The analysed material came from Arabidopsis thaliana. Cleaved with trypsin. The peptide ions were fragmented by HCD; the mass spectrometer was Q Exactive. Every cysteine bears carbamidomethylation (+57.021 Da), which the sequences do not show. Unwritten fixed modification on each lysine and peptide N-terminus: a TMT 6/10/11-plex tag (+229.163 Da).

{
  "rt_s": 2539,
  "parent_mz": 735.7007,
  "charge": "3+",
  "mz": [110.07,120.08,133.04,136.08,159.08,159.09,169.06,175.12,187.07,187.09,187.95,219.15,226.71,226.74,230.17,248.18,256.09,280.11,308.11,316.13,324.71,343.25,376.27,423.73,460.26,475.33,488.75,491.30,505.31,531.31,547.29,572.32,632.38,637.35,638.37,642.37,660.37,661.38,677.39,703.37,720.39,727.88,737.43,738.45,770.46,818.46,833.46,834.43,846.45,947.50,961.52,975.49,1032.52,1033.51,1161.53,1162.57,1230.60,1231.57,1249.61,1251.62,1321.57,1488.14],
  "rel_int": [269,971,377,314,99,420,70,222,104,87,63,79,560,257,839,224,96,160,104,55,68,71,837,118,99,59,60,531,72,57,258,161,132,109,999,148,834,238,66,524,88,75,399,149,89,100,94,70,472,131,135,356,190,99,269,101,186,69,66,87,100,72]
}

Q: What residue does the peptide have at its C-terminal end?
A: Lysine, K.

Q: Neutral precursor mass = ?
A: M = (m/z − 1.00728) × 3 = 2204.080 Da.

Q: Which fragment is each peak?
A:
y1 +K 376.27
y2 +D 491.30
y3 +F 638.37
y4 +V 737.43
y8 1230.60
b2 +TE 460.26
b3 +S 547.29
b4 +L 660.37
b5 +W 846.45
b6 +E 975.49
b7 +G 1032.52
b9 +EC 1321.57
y4-NH3 720.39
b4-H2O 642.37
a4 632.38
a5 818.46
a6 947.50
internal EG-CO 159.08
internal EG-H2O 169.06
internal EG 187.07
internal CF-CO 280.11
internal CF 308.11
internal WE 316.13
imm. F 120.08
imm. C(cam) 133.04
imm. W 159.09
whole tag 230.17
b4 isotope 661.38
y4 isotope 738.45
b7 isotope 1033.51

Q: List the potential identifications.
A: TESLWEGECFVFDK
Confidence in the match: secure